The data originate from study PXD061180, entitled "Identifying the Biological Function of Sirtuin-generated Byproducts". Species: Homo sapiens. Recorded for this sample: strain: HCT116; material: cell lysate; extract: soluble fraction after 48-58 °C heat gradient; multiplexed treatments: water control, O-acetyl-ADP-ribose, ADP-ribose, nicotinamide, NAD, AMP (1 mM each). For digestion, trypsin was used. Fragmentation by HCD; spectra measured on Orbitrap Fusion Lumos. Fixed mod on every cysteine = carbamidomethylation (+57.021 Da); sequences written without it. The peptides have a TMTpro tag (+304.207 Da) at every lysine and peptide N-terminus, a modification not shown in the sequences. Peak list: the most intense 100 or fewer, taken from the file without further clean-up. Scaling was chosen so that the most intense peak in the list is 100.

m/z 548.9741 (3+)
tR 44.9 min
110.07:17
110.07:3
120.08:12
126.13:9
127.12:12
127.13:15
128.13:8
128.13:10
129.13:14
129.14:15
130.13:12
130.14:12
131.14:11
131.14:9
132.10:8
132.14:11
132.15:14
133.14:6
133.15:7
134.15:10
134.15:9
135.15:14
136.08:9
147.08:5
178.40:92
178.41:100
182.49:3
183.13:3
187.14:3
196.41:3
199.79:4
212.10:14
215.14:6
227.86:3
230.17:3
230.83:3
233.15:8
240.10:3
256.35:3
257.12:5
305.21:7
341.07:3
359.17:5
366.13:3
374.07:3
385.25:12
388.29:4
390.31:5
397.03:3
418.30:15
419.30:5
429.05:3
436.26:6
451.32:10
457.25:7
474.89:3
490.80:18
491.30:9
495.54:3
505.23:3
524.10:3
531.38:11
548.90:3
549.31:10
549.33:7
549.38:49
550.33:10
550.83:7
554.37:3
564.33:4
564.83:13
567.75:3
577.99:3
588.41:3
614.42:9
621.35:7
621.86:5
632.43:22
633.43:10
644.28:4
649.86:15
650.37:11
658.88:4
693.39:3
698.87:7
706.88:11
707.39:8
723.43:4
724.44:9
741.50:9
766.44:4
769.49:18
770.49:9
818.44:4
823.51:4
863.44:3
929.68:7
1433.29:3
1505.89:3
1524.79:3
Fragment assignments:
y2	233.15
b1	418.30
b2	531.38
b3	632.43
b4	769.49
b4++	385.25
b6++	490.80
b7++	564.33
b8++	621.35
b9++	649.86
b10++	706.88
y2-H2O	215.14
b3-H2O	614.42
a1	390.31
a4	741.50
int(PNF)	359.17
int(PNFNGN)	644.28
imm. H	110.07
imm. F	120.08
tag ion	305.21
tag reporter	126.13
tag reporter	127.12
tag reporter	127.13
tag reporter	128.13
tag reporter	128.13
tag reporter	129.13
tag reporter	129.14
tag reporter	130.13
tag reporter	130.14
tag reporter	131.14
tag reporter	131.14
tag reporter	132.14
tag reporter	132.15
tag reporter	133.14
tag reporter	133.15
tag reporter	134.15
tag reporter	134.15
tag reporter	135.15
b1 isotope	419.30
b6++ isotope	491.30
b8++ isotope	621.86
b3 isotope	633.43
b9++ isotope	650.37
b10++ isotope	707.39
b4 isotope	770.49
Call: IITHPNFNGNTL (99%)
Modified residues: only the fixed ones; Molecular formula: C68[13C]7H118N18[15N]2O21; Explained intensity: 49%; From protein: Trypsin (P00761); Location: 78-89; Protein's organism: Sus scrofa; Cleavage: one end was not made by the enzyme